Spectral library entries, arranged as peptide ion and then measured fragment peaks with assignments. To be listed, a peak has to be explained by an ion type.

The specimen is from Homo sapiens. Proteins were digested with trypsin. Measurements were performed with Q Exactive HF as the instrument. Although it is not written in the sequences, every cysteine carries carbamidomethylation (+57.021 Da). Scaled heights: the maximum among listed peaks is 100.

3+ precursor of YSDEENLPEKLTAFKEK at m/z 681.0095
102.06 4 immonium E
129.10 20 y1-H2O
136.08 100 immonium Y
147.11 3 y1
223.11 29 a2
227.10 3 int. PE
245.08 3 int. DE
251.10 10 b2
258.15 6 y2-H2O
276.16 3 y2
404.25 3 y3
551.32 6 y4
595.84 10 y10++
640.36 3 int. PEKLTA
838.44 3 y14++
895.96 10 y15++
939.48 14 y16++
1190.67 24 y10
Confidence: very strong